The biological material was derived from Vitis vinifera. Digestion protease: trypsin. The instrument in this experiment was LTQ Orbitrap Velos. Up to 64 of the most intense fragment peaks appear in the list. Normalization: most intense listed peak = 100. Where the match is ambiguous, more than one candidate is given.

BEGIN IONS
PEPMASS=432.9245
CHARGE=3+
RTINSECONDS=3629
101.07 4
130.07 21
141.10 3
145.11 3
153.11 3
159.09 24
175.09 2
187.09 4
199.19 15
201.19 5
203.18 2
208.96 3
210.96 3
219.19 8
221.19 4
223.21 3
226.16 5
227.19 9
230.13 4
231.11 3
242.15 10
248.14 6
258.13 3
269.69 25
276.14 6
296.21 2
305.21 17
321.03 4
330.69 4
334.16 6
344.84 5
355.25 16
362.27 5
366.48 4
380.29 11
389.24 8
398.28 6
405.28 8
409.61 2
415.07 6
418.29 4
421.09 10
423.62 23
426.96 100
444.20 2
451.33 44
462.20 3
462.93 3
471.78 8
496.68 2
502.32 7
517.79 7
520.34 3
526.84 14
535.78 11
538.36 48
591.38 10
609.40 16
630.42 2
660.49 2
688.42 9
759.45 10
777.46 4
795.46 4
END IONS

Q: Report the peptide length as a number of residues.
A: A total of 8 residues.

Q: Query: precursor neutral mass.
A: 1295.752 Da, i.e. (m/z − 1.00728) × 3.

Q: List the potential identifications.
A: ILQFWASK[iTRAQ8plex] - 0.99

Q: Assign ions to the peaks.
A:
101.07 → Q immonium
159.09 → W immonium
199.19 → a2
226.16 → y1^2
269.69 → y2^2
305.21 → y3^2
355.25 → b3
389.24 → y4-H2O^2
451.33 → y1
471.78 → y5^2
502.32 → b4
520.34 → y2-H2O
538.36 → y2
591.38 → y3-H2O
609.40 → y3
688.42 → b5
759.45 → b6
777.46 → y4-H2O
795.46 → y4

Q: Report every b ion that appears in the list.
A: b3, b4, b5 and b6.

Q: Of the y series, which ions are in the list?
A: y1, y2, y3, y4 and y5.

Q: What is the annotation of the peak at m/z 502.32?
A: The ion b4 accounts for m/z 502.32: the first 4 residues (ILQF), charge 1+.

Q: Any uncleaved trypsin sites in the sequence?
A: No.